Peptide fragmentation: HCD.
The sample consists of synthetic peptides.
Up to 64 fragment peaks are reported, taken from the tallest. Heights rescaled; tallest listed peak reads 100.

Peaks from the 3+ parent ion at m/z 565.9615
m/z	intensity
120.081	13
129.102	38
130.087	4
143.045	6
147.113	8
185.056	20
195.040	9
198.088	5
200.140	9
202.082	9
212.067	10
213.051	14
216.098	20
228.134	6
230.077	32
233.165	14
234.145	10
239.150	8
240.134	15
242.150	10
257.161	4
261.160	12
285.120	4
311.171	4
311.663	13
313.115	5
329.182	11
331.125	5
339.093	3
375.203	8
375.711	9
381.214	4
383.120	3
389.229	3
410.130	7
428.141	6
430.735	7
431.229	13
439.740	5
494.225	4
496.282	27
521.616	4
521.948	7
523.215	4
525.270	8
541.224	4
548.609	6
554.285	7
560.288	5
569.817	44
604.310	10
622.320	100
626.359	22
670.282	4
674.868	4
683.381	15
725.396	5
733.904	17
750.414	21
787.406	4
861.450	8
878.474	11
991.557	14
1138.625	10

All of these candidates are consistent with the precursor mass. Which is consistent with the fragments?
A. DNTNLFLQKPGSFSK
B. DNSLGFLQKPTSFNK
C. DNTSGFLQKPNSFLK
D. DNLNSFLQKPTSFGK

A, peptide DNTNLFLQKPGSFSK. Tally of matched b and y ions: 19 for A, 4 for B, 5 for C and 3 for D.

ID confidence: high
Ion assignments:
120.081 imm. F
129.102 y1-18
130.087 y1-17
147.113 y1
198.088 int. NT-18
200.140 int. NL-28
202.082 a2
212.067 b2-18
213.051 b2-17
216.098 int. NT
228.134 int. NL
230.077 b2
233.165 int. LF-28
234.145 y2
242.150 int. LQ
257.161 int. QK
261.160 int. LF
311.171 int. TNL-18
311.663 y6^2
313.115 b3-18
329.182 int. TNL
331.125 b3
375.203 int. NLF
375.711 y7^2
381.214 y3
428.141 b4-17
430.735 y8-18^2
431.229 y8-17^2
439.740 y8^2
496.282 y9^2
525.270 y5
541.224 b5-17
560.288 parent-17^3
569.817 y10^2
604.310 y6-18
622.320 y6
626.359 y11^2
674.868 y12-17^2
683.381 y12^2
725.396 y13-17^2
733.904 y13^2
750.414 y7
861.450 y8-17
878.474 y8
991.557 y9
1138.625 y10